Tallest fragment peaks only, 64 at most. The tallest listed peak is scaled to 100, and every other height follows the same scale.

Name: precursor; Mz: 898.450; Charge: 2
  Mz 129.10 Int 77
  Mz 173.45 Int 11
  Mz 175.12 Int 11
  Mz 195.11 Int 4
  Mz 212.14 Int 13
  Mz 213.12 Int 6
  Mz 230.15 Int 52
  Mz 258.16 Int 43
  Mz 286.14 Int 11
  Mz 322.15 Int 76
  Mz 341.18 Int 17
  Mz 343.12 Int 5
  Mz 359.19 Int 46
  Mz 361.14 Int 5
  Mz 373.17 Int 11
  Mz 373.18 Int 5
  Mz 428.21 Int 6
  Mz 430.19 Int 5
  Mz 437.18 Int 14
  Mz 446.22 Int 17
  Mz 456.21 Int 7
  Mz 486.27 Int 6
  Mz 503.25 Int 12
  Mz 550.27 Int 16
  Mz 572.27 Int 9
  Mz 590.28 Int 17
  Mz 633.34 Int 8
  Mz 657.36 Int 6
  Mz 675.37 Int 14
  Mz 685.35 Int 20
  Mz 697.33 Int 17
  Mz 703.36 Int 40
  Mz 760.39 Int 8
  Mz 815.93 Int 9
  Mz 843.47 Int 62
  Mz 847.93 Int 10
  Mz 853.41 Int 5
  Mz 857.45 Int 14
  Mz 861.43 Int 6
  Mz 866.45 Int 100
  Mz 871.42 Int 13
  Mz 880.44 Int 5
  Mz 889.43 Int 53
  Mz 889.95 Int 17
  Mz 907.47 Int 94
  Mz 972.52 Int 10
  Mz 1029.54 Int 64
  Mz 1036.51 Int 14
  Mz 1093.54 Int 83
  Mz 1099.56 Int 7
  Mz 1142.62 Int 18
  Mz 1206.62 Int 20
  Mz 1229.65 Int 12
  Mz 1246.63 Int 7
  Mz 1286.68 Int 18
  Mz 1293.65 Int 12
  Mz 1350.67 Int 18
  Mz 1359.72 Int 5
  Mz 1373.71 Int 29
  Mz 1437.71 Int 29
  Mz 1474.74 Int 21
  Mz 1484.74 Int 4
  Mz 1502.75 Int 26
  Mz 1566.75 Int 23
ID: TKESGSIGEPLFLDM[Oxidation]R
Reliability: almost certain
Modified residues: oxidation on M15
Elemental formula: C77H126N20O27S
Theoretical neutral mass: 1794.8822 Da
Share of listed intensity explained: 87%
Bond coverage: 14 of 15
Organism: Sulfurospirillum multivorans
Precursor neutral mass: 1794.885 Da
Residues whose order the peaks leave open: P10-L11
Fragment assignments:
  Mz 129.10 Int 77 = ?
  Mz 173.45 Int 11 = ?
  Mz 175.12 Int 11 = y1
  Mz 195.11 Int 4 = ?
  Mz 212.14 Int 13 = b2-H2O
  Mz 213.12 Int 6 = b2-NH3
  Mz 230.15 Int 52 = b2
  Mz 258.16 Int 43 = y2-CH4SO
  Mz 286.14 Int 11 = ?
  Mz 322.15 Int 76 = y2
  Mz 341.18 Int 17 = b3-H2O
  Mz 343.12 Int 5 = ?
  Mz 359.19 Int 46 = b3
  Mz 361.14 Int 5 = int ESGS
  Mz 373.17 Int 11 = ?
  Mz 373.18 Int 5 = y3-CH4SO
  Mz 428.21 Int 6 = b4-H2O
  Mz 430.19 Int 5 = ?
  Mz 437.18 Int 14 = y3
  Mz 446.22 Int 17 = b4
  Mz 456.21 Int 7 = ?
  Mz 486.27 Int 6 = y4-CH4SO
  Mz 503.25 Int 12 = b5
  Mz 550.27 Int 16 = y4
  Mz 572.27 Int 9 = b6-H2O
  Mz 590.28 Int 17 = b6
  Mz 633.34 Int 8 = y5-CH4SO
  Mz 657.36 Int 6 = ?
  Mz 675.37 Int 14 = a7
  Mz 685.35 Int 20 = b7-H2O
  Mz 697.33 Int 17 = y5
  Mz 703.36 Int 40 = b7
  Mz 760.39 Int 8 = b8
  Mz 815.93 Int 9 = y15-CH4SO 2+
  Mz 843.47 Int 62 = y7-CH4SO
  Mz 847.93 Int 10 = y15 2+
  Mz 853.41 Int 5 = ?
  Mz 857.45 Int 14 = ?
  Mz 861.43 Int 6 = a9
  Mz 866.45 Int 100 = p-CH4SO 2+
  Mz 871.42 Int 13 = b9-H2O
  Mz 880.44 Int 5 = ?
  Mz 889.43 Int 53 = b9
  Mz 889.95 Int 17 = ?
  Mz 907.47 Int 94 = y7
  Mz 972.52 Int 10 = y8-CH4SO
  Mz 1029.54 Int 64 = y9-CH4SO
  Mz 1036.51 Int 14 = y8
  Mz 1093.54 Int 83 = y9
  Mz 1099.56 Int 7 = b11
  Mz 1142.62 Int 18 = y10-CH4SO
  Mz 1206.62 Int 20 = y10
  Mz 1229.65 Int 12 = y11-CH4SO
  Mz 1246.63 Int 7 = b12
  Mz 1286.68 Int 18 = y12-CH4SO
  Mz 1293.65 Int 12 = y11
  Mz 1350.67 Int 18 = y12
  Mz 1359.72 Int 5 = b13
  Mz 1373.71 Int 29 = y13-CH4SO
  Mz 1437.71 Int 29 = y13
  Mz 1474.74 Int 21 = b14
  Mz 1484.74 Int 4 = ?
  Mz 1502.75 Int 26 = y14-CH4SO
  Mz 1566.75 Int 23 = y14

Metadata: Species in the dataset: Sulfurospirillum multivorans and Sulfurospirillum cavolei NBRC 109482. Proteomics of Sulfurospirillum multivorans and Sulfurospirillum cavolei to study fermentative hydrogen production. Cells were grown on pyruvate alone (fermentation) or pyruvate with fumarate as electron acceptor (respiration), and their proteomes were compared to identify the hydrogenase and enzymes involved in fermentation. Recorded for this sample: material: cells; extract: crude extract, short SDS gel cleanup. Cleaved with trypsin. Spectra were recorded on Orbitrap Fusion using HCD fragmentation.